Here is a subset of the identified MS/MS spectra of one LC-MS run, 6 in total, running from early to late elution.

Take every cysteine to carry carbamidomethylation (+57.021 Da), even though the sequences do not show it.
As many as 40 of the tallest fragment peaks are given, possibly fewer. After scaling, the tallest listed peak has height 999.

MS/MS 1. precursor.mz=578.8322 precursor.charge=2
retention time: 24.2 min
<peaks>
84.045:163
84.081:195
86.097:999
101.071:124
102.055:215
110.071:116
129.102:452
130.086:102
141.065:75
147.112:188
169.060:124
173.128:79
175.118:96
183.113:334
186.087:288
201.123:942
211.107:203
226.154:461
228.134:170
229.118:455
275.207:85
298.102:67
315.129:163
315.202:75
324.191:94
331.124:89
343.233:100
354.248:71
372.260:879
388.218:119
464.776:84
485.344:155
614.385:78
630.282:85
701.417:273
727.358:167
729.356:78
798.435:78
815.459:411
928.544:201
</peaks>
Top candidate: EVINSEIPKK - confident, 99%
Chemical formula: C51H89N13O17 | Theoretical neutral mass: 1155.6499 Da | Backbone bonds with an ion: 8 of 9 | Stretches of unproven order: E1-V2
Labelled peaks: imm L/I = 86.097; a2+ = 201.123; y3+ = 372.260; int(PK) = 226.154; b2+ = 229.118; y1-H2O+ = 129.102; y7+ = 815.459; y6+ = 701.417; a1+ = 102.055; b2-H2O+ = 211.107; y8+ = 928.544; imm K-NH3 = 84.081; y1+ = 147.112; int(IN) = 228.134; imm E-H2O = 84.045; y4+ = 485.344; y1-NH3+ = 130.086; b3-H2O+ = 324.191; int(NSE) = 331.124; y2+ = 275.207; y8++ = 464.776; y5+ = 614.385; y7-NH3+ = 798.435; y3-H2O+ = 354.248

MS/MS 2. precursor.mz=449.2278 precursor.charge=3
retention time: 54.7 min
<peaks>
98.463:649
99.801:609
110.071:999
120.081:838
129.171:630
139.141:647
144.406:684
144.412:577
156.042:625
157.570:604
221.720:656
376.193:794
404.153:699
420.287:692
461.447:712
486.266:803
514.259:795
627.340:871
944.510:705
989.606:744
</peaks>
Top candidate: DRLELLDDNSR - fairly confident, 90%
Chemical formula: C54H92N18O22 | Theoretical neutral mass: 1344.6634 Da | Backbone bonds with an ion: 3 of 10 | Stretches of unproven order: D1-E4, L6-D8, N9-R11
Labelled peaks: b5+ = 627.340; a4+ = 486.266; b4+ = 514.259; y3+ = 376.193

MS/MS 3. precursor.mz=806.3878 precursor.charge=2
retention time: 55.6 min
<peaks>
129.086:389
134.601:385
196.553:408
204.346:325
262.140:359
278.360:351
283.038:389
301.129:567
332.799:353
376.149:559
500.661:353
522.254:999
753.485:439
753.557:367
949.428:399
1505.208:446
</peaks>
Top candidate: HYETVTYPVPYDK - fairly confident, 90%
Chemical formula: C76H106N16O23 | Theoretical neutral mass: 1610.7617 Da | Backbone bonds with an ion: 3 of 12 | Stretches of unproven order: H1-Y2, E3-V9, P10-Y11, D12-K13
Labelled peaks: y4+ = 522.254; b2+ = 301.129; int(PYD) = 376.149; y2+ = 262.140

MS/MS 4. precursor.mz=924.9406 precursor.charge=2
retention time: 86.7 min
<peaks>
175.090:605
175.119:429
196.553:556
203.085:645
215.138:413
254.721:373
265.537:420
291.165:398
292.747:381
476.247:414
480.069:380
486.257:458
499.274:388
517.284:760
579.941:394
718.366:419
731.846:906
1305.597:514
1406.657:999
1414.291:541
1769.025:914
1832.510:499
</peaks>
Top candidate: LTGDVLSDWTEDEGRR - fairly confident, 90%
Chemical formula: C77H121N23O30 | Theoretical neutral mass: 1847.8650 Da | Backbone bonds with an ion: 5 of 15 | Stretches of unproven order: L1-T2, G3-D4, L6-D12, E13-R15
Labelled peaks: y12++ = 731.846; y4+ = 517.284; b5+ = 486.257; y1+ = 175.119; b2+ = 215.138; y4-H2O+ = 499.274

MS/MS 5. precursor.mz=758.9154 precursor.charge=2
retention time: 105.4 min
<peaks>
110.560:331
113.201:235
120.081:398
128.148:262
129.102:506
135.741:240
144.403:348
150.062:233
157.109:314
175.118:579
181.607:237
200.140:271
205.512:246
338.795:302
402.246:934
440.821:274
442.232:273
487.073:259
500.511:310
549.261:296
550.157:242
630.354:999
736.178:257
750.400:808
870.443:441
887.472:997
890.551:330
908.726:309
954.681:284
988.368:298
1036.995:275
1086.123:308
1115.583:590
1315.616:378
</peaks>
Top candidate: RQFNLLDIDNLR - fairly confident, 90%
Chemical formula: C66H109N21O20 | Theoretical neutral mass: 1515.8158 Da | Backbone bonds with an ion: 3 of 11 | Stretches of unproven order: R1-D7, I8-D9, N10-L11
Labelled peaks: y5+ = 630.354; b7+ = 887.472; y3+ = 402.246; p-NH3++ = 750.400; b9+ = 1115.583; y1+ = 175.118; b7-NH3+ = 870.443; imm F = 120.081; y1-H2O+ = 157.109

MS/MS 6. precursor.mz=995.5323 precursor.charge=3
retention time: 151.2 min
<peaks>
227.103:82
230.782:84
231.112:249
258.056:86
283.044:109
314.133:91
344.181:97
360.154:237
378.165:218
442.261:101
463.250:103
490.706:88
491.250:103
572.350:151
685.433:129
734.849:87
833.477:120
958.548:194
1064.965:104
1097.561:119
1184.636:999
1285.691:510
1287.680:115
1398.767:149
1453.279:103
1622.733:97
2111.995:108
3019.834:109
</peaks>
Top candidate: FTELPESPLLTLNMITPESWIVQAVR - fairly confident, 90%
Chemical formula: C137H218N32O40S | Theoretical neutral mass: 2983.5729 Da | Backbone bonds with an ion: 8 of 25 | Stretches of unproven order: F1-E3, P5-M14, P17-E18, S19-W20, V22-R26
Labelled peaks: y10+ = 1184.636; y11+ = 1285.691; b2-H2O+ = 231.112; b3-H2O+ = 360.154; b3+ = 378.165; y8+ = 958.548; y5+ = 572.350; y12+ = 1398.767; y6+ = 685.433; b4+ = 491.250; a4+ = 463.250; int(LTLN) = 442.261; int(TEL) = 344.181; int(PES) = 314.133; int(PE) = 227.103

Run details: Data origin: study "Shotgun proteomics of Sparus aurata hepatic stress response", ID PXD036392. This one is from Sparus aurata. Recorded for this sample: material: liver; trial: net handling; time: 45 days. The sample was digested using trypsin. Spectra from Q Exactive.